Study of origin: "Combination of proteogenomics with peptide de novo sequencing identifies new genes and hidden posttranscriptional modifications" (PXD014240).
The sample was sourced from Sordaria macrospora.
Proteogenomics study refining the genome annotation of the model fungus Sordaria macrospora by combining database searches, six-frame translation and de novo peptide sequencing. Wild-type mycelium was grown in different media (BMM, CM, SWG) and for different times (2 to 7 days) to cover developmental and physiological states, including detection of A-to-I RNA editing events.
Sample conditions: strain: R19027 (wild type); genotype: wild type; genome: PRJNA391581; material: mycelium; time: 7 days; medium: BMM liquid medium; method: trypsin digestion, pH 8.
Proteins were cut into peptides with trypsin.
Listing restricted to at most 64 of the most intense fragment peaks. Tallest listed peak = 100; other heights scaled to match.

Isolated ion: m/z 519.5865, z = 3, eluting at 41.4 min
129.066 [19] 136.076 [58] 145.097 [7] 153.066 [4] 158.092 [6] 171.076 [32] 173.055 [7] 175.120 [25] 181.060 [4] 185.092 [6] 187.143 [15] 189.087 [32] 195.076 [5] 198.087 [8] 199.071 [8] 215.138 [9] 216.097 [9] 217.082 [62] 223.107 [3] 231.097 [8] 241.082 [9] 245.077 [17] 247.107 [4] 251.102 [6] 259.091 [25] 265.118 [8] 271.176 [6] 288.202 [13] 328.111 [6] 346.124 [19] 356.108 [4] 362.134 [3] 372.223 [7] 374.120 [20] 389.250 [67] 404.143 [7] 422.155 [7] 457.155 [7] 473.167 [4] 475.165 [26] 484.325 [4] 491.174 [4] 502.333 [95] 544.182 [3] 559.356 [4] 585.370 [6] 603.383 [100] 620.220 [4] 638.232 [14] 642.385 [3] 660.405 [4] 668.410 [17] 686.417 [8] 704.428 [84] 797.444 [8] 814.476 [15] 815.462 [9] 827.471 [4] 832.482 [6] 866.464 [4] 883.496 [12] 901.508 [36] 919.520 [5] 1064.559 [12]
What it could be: {"TDEEYSQTTLTLR": "confident"}
PTMs: none; Elemental formula: C65H105N17O27; Theoretical neutral mass: 1555.7366 Da; Bonds covered: 11 of 12; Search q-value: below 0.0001; Protein match: K Homology domain-containing protein (SMACR_00067, A0A8S8ZHL5); Residues: 41-53; Taxon: Sordaria macrospora; Precursor neutral mass: 1555.738 Da
Annotated peaks: {"Imm-Y": 136.076, "y1-NH3": 158.092, "y1": 175.120, "int TL-CO": 187.143, "a2": 189.087, "int SQ-H2O": 198.087, "b2-H2O": 199.071, "int TL": 215.138, "int SQ": 216.097, "b2": 217.082, "int YS-CO": 223.107, "int EE-CO": 231.097, "int EE-H2O": 241.082, "int DE": 245.077, "int YS": 251.102, "int EE": 259.091, "y2-NH3": 271.176, "y2": 288.202, "b3-H2O": 328.111, "b3": 346.124, "int DEE-H2O": 356.108, "y3-NH3": 372.223, "int DEE": 374.120, "y3": 389.250, "int EEY-H2O": 404.143, "int EEY": 422.155, "b4-H2O": 457.155, "b4": 475.165, "y4-H2O": 484.325, "y4": 502.333, "y5-H2O": 585.370, "y5": 603.383, "b5-H2O": 620.220, "b5": 638.232, "y6-H2O": 686.417, "y6": 704.428, "y7-H2O": 814.476, "y7-NH3": 815.462, "y7": 832.482, "y8-H2O": 901.508, "y8": 919.520, "y9-H2O": 1064.559}